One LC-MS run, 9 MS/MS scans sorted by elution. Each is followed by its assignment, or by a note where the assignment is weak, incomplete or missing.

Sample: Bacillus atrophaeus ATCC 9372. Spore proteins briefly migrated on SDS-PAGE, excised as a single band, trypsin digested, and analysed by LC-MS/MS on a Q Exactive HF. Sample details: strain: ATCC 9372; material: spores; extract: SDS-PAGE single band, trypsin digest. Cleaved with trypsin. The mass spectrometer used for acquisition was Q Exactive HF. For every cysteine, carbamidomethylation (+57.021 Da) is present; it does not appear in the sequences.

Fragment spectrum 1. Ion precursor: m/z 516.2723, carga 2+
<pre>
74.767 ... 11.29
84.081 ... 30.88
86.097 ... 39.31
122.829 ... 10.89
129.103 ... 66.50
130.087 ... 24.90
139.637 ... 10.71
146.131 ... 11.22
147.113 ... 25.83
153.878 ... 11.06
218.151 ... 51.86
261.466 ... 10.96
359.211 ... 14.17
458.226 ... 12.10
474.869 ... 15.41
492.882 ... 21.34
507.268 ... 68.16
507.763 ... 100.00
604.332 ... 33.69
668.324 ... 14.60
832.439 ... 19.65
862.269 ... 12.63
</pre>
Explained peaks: immonium K-NH3 84.081 | immonium L/I 86.097 | y1-H2O 129.103 | y1-NH3 130.087 | y1 147.113 | y2 218.151 | y6²⁺ 359.211 | y4-H2O 458.226 | parent-H2O²⁺ 507.268 | parent-NH3²⁺ 507.763 | y5 604.332 | b6-NH3 668.324 | y7 832.439
Peptide call: QADIKEEAK - strong
Monoisotopic mass: 1030.5295 Da; Error: +0.5 ppm; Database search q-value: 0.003; Organism: Bacillus atrophaeus; Neutral mass: 1030.530 Da

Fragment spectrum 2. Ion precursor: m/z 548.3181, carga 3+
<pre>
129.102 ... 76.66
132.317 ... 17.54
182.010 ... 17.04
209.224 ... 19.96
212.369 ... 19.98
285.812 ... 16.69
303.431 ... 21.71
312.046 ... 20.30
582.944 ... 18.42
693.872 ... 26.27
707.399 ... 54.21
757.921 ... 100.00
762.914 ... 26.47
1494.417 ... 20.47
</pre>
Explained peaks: y1-H2O 129.102 | y12²⁺ 707.399 | y13²⁺ 757.921
Peptide call: KTFESIGRPLPNRK - weak
Neutral mass: 1641.932 Da

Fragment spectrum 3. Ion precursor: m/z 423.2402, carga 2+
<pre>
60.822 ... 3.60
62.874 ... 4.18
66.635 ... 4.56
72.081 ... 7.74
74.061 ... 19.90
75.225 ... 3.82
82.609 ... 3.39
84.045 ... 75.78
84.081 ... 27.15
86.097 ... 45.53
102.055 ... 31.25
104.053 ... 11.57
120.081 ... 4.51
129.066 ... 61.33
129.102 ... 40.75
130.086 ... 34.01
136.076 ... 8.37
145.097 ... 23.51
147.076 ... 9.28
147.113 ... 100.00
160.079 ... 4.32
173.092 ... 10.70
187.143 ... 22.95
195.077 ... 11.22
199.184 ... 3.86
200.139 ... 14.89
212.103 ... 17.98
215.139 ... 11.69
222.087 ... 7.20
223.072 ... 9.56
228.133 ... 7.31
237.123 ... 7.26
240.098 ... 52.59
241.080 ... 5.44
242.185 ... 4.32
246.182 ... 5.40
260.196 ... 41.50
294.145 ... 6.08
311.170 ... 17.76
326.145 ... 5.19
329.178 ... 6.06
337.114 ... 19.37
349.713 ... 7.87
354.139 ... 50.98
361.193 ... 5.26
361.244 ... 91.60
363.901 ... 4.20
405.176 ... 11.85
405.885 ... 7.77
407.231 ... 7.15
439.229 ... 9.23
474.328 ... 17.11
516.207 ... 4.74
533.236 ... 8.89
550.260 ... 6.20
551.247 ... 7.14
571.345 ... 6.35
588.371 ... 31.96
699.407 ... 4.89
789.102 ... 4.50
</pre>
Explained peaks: immonium T 74.061 | immonium E-H2O 84.045 | immonium K-NH3 84.081 | immonium L/I 86.097 | a1 102.055 | y1-H2O 129.102 | y1-NH3 130.086 | y1 147.113 | int IT-CO 187.143 | int NI-CO 200.139 | int IT 215.139 | int NI 228.133 | b2-H2O 240.098 | b2-NH3 241.080 | y2-H2O 242.185 | y2 260.196 | y6-H2O²⁺ 349.713 | b3-H2O 354.139 | y3 361.244 | y4 474.328 | y5-NH3 571.345 | y5 588.371 | y6-NH3 699.407
Peptide call: EQNITIK - strong
Monoisotopic mass: 844.4654 Da; Error: +0.5 ppm; Neutral mass: 844.466 Da

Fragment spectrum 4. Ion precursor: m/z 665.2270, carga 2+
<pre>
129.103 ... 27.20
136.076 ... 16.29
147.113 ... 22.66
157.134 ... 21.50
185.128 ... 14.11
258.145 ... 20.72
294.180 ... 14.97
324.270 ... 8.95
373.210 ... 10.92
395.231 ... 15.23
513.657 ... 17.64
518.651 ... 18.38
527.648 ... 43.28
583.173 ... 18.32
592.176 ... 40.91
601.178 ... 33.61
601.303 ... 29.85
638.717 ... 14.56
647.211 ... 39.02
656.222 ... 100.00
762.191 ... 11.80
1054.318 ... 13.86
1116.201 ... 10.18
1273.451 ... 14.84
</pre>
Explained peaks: nothing assigned
Peptide call: no reliable match
Neutral mass: 1328.439 Da

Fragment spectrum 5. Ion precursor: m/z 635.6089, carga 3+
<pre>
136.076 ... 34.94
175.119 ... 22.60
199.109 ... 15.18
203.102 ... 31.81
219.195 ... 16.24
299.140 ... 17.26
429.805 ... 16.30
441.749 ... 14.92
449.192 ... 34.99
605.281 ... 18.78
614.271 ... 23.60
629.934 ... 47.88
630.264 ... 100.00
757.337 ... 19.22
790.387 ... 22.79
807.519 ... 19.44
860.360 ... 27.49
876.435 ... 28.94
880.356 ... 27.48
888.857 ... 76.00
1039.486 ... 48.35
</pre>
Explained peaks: nothing assigned
Peptide call: no reliable match
Neutral mass: 1903.805 Da

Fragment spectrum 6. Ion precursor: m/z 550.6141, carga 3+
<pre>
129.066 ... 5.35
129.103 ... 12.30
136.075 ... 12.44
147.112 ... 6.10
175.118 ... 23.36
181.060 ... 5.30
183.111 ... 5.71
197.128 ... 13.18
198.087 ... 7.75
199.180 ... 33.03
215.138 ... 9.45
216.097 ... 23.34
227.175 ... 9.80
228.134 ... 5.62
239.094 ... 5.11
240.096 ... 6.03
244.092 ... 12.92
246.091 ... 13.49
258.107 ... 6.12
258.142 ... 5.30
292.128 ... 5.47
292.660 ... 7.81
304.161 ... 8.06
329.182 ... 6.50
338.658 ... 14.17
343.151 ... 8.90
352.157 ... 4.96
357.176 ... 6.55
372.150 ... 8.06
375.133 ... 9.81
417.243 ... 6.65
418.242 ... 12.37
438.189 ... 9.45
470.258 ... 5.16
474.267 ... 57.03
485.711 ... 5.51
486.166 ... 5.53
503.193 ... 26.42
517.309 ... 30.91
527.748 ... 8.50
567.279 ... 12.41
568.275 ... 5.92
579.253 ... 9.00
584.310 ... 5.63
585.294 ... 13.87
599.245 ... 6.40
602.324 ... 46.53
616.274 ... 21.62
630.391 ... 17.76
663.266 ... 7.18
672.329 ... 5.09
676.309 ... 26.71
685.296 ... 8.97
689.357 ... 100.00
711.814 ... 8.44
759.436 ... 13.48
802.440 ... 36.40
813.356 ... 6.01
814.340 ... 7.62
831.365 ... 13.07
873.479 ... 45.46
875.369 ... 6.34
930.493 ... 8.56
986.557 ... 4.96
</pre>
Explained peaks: nothing assigned
Peptide call: no confident match
Neutral mass: 1648.820 Da
Several fragments fit a peptide of similar m/z: LLNEIVATAR (2+, m/z 550.33): y1 175.118 | b2 227.175 | y4 418.242 | b4 470.258 | y5 517.309 | y6 630.391 | y7 759.436 | y8 873.479 | y9 986.557

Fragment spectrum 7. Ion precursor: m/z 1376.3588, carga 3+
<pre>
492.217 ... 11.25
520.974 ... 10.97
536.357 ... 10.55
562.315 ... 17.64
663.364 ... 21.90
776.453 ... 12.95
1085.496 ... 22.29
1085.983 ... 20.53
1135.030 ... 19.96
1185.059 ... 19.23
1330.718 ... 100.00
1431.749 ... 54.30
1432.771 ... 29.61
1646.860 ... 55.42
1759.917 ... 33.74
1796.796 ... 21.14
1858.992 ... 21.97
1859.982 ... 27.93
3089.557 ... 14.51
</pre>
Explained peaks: nothing assigned
Peptide call: not identified
Neutral mass: 4126.055 Da

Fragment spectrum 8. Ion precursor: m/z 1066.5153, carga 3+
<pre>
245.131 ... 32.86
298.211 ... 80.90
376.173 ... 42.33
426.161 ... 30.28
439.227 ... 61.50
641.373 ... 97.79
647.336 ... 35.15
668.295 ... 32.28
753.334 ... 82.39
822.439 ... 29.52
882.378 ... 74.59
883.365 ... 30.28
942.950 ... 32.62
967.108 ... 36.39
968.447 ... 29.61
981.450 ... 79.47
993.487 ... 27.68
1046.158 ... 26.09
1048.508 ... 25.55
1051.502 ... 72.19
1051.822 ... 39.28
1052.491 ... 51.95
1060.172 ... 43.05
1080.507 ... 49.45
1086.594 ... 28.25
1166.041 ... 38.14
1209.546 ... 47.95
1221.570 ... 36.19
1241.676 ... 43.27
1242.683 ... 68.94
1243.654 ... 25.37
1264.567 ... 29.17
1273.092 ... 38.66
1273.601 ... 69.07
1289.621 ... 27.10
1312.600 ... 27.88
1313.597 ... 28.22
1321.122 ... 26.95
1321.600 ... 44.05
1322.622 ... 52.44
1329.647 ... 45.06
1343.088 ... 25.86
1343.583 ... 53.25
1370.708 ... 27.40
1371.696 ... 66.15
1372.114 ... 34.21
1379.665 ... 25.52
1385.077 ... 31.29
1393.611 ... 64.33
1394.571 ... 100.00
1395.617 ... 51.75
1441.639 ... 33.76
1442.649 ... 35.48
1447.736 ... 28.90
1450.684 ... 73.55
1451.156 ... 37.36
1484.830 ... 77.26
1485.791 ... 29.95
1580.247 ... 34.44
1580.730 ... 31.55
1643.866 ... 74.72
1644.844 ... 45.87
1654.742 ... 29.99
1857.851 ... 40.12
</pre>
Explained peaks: nothing assigned
Peptide call: unknown
Neutral mass: 3196.524 Da

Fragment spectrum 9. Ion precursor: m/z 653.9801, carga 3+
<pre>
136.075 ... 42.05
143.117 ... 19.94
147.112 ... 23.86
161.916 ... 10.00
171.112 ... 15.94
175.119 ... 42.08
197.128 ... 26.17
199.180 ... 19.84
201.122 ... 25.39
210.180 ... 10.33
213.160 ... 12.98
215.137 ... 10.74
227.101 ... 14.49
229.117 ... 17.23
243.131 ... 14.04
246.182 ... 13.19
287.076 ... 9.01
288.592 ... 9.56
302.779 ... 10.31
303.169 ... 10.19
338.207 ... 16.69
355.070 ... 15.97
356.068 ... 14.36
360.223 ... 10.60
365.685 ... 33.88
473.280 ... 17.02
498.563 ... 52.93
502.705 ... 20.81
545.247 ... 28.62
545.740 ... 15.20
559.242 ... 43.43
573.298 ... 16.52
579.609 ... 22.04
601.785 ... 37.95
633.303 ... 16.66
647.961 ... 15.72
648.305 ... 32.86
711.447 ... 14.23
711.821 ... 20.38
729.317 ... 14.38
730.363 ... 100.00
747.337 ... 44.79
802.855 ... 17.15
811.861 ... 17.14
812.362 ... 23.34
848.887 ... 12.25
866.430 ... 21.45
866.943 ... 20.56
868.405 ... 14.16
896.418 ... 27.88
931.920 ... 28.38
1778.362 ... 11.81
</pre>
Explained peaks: nothing assigned
Peptide call: no reliable match
Neutral mass: 1958.918 Da